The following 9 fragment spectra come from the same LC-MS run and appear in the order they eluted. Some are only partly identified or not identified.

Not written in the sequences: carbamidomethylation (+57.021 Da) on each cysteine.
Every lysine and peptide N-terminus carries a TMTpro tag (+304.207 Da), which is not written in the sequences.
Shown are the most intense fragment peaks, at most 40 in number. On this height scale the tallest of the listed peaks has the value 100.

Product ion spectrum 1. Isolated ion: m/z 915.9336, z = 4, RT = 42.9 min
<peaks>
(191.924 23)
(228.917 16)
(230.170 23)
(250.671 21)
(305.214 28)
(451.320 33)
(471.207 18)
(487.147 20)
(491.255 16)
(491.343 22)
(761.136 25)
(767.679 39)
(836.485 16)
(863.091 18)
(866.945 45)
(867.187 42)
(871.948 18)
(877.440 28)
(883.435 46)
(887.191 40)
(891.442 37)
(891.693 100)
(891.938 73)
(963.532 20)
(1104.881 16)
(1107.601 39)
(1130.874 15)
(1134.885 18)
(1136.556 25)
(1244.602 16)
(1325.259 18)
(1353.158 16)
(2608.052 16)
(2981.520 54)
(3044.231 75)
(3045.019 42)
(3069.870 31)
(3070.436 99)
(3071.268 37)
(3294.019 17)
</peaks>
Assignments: 451.32 y1+ +K, 836.49 y6+, 1107.60 y9+ +PSS, 963.53 y15++, 471.21 b5-H3PO4++, 891.44 p-H3PO4++++, 305.21 intact tag, 891.69 p-H3PO4++++ M+1, 891.94 p-H3PO4++++ M+2
Proposed peptides:
1. RDS[Phospho]S[Phospho]EGPPGSEGDGGGQSKPSSGGGVDK 55%

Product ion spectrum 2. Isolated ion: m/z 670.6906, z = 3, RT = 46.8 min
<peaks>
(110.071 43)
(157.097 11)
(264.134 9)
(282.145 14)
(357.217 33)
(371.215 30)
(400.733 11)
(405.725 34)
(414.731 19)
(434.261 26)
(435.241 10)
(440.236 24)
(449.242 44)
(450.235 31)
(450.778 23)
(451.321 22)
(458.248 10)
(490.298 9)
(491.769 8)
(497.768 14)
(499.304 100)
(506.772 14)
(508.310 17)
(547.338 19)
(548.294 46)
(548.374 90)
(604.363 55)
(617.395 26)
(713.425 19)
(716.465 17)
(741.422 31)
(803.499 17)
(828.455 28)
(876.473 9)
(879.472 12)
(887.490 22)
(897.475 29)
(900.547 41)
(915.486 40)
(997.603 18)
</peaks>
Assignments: 451.32 y1+ +K, 548.37 y2+ +P, 548.29 y7++, 434.26 b1+ +E, 547.34 b2+ +I, 604.36 b3+ +G, 741.42 b4+ +H, 371.22 b4++, 828.46 b5+ +S, 414.73 b5++, 915.49 b6+ +S, 458.25 b6++, 506.77 b7++ +P, 617.40 y3-H3PO4+, 716.47 y4-H3PO4+, 803.50 y5-H3PO4+, 900.55 y6-H3PO4+, 450.78 y6-H3PO4++, 997.60 y7-H3PO4+, 499.30 y7-H3PO4++, 405.73 b5-H2O++, 897.48 b6-H2O+, 449.24 b6-H2O++, 497.77 b7-H2O++, 713.43 a4+, 887.49 a6+, 264.13 int SPP-H2O, 282.15 int SPP, 110.07 H immonium
Proposed peptides:
1. EIGHSSPPSVS[Phospho]PK 99%

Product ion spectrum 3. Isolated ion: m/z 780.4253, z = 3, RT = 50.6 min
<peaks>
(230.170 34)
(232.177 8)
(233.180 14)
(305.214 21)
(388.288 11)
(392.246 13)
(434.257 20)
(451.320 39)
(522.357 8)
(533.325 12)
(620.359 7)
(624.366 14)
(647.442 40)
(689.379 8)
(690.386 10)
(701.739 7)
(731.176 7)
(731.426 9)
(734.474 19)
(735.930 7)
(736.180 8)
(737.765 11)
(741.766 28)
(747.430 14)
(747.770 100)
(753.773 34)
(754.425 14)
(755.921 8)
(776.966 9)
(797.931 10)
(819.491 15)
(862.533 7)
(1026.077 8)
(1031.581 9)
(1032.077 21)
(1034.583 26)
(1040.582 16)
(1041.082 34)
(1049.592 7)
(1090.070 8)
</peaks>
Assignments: 451.32 y1+ +K, 647.44 y3+ +PV, 734.47 y4+ +S, 862.53 y5+ +Q, 776.97 y8++ +KEE, 434.26 b1+ +E, 533.33 b2+ +V, 620.36 b3+ +S, 689.38 b4-H3PO4+, 690.39 b7-H3PO4++, 797.93 b9-H3PO4++, 747.77 p-H3PO4+++, 305.21 intact tag
Proposed peptides:
1. EVSS[Phospho]KEEQSPVK 95%

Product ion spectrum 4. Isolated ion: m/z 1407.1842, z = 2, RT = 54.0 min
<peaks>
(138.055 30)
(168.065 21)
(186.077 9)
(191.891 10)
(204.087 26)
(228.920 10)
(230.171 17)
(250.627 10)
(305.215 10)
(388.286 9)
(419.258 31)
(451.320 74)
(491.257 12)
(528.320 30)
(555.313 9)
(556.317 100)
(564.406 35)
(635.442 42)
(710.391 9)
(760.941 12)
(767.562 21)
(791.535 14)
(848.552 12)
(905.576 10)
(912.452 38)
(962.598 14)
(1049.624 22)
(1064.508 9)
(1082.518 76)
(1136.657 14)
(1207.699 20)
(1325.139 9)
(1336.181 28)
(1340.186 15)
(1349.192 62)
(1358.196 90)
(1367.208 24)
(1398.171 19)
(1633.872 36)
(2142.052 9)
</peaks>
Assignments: 451.32 y1+ +K, 564.41 y2+ +L, 635.44 y3+ +A, 791.54 y5+ +GV, 848.55 y6+ +G, 905.58 y7+ +G, 962.60 y8+ +G, 1049.62 y9+ +S, 1136.66 y10+ +S, 1207.70 y11+ +A, 1633.87 y15+, 419.26 b1+ +N, 556.32 b2+ +H, 710.39 b4+ +PG, 912.45 b6+ +SD, 1082.52 b8-H3PO4+, 528.32 a2+, 1358.20 p-H3PO4++, 1398.17 p-H2O++, 305.22 intact tag
Proposed peptides:
1. NHPGSDTS[Phospho]PEAEASSGGGGVALK 95%

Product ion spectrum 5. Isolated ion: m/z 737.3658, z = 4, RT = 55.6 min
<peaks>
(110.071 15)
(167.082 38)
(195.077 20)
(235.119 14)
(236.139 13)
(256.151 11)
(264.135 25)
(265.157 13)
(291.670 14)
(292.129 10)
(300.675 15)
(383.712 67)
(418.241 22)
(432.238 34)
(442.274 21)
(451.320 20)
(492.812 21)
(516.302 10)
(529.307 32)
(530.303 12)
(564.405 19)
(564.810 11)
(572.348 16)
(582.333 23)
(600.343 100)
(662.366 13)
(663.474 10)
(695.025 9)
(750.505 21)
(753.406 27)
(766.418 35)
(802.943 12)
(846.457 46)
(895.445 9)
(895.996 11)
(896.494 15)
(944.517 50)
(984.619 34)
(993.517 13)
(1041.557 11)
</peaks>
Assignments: 451.32 y1+ +K, 564.41 y2+ +L, 663.47 y3+ +V, 750.51 y4+ +S, 984.62 y6+ +PH, 492.81 y6++, 895.45 y13++, 695.03 y16+++ +PPV, 442.27 b1+ +H, 529.31 b2+ +S, 265.16 b2++, 600.34 b3+ +A, 300.68 b3++, 753.41 y11-H3PO4++, 802.94 y12-H3PO4++, 846.46 y13-H3PO4++, 896.00 y14-H3PO4++, 944.52 y15-H3PO4++, 256.15 b2-H2O++, 582.33 b3-H2O+, 291.67 b3-H2O++, 766.42 b5-H3PO4+, 383.71 b5-H3PO4++, 432.24 b6-H3PO4++, 530.30 b8-H3PO4++, 572.35 a3+, 235.12 int HP, 110.07 H immonium, 896.49 y14-H3PO4++ M+1
Proposed peptides:
1. HSAPS[Phospho]PPVSVGS[Phospho]EEHPHSVLK 95%

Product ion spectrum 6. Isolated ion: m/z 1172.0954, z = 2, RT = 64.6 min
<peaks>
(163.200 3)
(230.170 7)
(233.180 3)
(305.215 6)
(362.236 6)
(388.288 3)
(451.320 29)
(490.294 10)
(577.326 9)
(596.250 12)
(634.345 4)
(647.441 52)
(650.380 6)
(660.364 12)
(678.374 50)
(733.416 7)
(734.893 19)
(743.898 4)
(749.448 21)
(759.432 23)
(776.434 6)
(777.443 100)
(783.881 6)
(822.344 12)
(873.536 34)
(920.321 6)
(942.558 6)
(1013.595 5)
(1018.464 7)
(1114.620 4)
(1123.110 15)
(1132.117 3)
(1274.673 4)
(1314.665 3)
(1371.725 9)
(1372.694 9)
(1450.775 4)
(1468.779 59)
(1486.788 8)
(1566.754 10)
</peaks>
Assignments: 451.32 y1+ +K, 647.44 y3+ +PV, 873.54 y5+ +PE, 1566.75 y11+, 783.88 y11++, 362.24 b1+ +G, 490.29 b2+ +Q, 577.33 b3+ +S, 678.37 b4+ +T, 777.44 b5+ +V, 942.56 y6-H3PO4+, 1013.60 y7-H3PO4+, 1274.67 y9-H3PO4+, 1371.73 y10-H3PO4+, 1468.78 y11-H3PO4+, 734.89 y11-H3PO4++, 660.36 b4-H2O+, 759.43 b5-H2O+, 1372.69 b11-H3PO4+, 650.38 a4+, 749.45 a5+, 1123.11 p-H3PO4++, 305.22 intact tag
Proposed peptides:
1. GQSTVPPCTAS[Phospho]PEPVK 99%

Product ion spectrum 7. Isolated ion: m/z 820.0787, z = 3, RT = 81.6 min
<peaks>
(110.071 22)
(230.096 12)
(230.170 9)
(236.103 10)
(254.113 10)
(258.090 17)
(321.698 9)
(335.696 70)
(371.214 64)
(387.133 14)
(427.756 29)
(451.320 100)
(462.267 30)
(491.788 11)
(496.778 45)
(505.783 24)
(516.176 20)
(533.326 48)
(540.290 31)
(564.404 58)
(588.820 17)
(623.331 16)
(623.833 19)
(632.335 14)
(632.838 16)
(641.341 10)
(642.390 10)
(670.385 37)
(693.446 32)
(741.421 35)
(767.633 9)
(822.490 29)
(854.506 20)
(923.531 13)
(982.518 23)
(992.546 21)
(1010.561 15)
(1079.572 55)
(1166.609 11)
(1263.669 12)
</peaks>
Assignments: 451.32 y1+ +K, 564.40 y2+ +I, 693.45 y3+ +E, 822.49 y4+ +E, 982.52 y5+ +C, 1079.57 y6+ +P, 540.29 y6++, 1166.61 y7+ +S, 533.33 b2+ +LD, 670.39 b3+ +H, 335.70 b3++, 741.42 b4+ +A, 371.21 b4++, 854.51 b5+ +L, 427.76 b5++, 923.53 b6-H3PO4+, 462.27 b6-H3PO4++, 1010.56 b7-H3PO4+, 505.78 b7-H3PO4++, 641.34 b10-H3PO4++, 642.39 a3+, 230.10 int PC-CO, 258.09 int PC, 387.13 int PCE, 516.18 int PCEE, 110.07 H immonium
Proposed peptides:
1. LDHALS[Phospho]SPSSPCEEIK 80%
2. LDHALSS[Phospho]PSSPCEEIK 15%
The site of the modification is ambiguous.

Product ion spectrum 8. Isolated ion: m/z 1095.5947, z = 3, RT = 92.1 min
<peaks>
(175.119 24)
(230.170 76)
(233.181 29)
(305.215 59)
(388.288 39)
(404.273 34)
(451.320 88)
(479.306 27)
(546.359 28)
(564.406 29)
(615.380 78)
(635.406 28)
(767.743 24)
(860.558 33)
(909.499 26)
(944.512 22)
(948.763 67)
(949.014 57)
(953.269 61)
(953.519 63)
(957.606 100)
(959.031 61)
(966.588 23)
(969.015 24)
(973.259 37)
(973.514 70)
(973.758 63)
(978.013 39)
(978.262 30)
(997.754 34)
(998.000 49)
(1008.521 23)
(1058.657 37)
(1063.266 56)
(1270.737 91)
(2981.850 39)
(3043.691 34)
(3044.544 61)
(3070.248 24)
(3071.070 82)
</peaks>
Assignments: 451.32 y1+ +K, 564.41 y2+ +L, 860.56 y5+ +PAQ, 957.61 y6+ +P, 479.31 y6++, 1058.66 y7+ +T, 1270.74 y9+ +PD, 546.36 b3+ +GAI, 615.38 b4-H3PO4+, 909.50 b12-H3PO4++, 959.03 b13-H3PO4++, 305.22 intact tag
Proposed peptides:
1. GAIS[Phospho]PDVESQDKVPDTPPAQLK 85%

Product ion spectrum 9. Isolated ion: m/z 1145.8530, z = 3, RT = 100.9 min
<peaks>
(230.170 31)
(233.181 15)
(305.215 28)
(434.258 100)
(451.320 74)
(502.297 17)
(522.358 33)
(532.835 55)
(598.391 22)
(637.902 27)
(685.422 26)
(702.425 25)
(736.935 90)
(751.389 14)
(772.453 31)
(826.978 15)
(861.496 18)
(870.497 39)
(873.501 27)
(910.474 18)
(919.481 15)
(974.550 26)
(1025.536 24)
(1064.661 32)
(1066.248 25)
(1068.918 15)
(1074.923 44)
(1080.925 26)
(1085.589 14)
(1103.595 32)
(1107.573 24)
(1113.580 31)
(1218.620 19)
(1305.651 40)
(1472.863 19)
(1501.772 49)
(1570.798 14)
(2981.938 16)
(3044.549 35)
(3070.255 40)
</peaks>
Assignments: 451.32 y1+ +K, 522.36 y2+ +A, 1025.54 y6+, 502.30 b2-H3PO4+, 1085.59 b8-H3PO4+, 305.22 intact tag
Proposed peptides:
1. QS[Phospho]PQSASLTFGEGTES[Phospho]PGGQSCQQAK 30%
2. QS[Phospho]PQSASLT[Phospho]FGEGTESPGGQSCQQAK 10%
The site of the modification is ambiguous.

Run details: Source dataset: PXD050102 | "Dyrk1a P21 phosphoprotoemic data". This one is from Mus musculus. Recorded for this sample: material: whole brain; time: postnatal day 21; extract: phosphopeptide immunoaffinity enrichment. Protein digestion was performed with trypsin. Spectra were recorded on Orbitrap Fusion using HCD fragmentation.